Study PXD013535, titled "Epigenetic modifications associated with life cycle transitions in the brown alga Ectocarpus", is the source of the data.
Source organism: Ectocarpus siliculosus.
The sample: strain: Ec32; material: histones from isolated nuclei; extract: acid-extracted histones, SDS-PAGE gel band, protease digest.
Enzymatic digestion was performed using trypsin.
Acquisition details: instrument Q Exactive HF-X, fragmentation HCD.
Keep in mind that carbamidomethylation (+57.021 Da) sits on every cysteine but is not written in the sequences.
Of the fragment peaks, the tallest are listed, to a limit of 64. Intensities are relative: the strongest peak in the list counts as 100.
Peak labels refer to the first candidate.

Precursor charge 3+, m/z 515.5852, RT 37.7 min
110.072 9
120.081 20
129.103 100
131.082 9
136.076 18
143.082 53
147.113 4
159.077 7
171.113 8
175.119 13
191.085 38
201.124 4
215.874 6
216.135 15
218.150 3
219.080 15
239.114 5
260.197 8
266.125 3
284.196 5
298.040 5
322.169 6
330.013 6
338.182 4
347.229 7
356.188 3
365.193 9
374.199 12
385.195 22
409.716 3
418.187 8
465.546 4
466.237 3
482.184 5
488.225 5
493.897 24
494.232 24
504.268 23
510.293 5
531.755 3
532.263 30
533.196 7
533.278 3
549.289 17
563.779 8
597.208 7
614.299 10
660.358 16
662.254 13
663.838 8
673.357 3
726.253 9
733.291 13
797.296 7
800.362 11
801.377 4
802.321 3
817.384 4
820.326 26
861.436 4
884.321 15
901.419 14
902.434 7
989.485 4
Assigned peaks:
110.07	imm H
136.08	imm Y
191.09	a2
219.08	b2
260.20	y2
347.23	y3
510.29	y4
563.78	y9²⁺
614.30	y10²⁺
663.84	y11²⁺
673.36	y5
861.44	y7
Leading candidate: SMVTHQTSYYSKL (99%)
Modifications: none | Chemical formula: C68H105N17O22S | Calculated monoisotopic mass: 1543.7341 Da | Error: -0.2 ppm | Cleavages seen: 8 of 12 | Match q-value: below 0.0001 | Precursor neutral mass: 1543.734 Da | Residues the ladder does not order: S1-M2, H5-Q6, T7-S8, K12-L13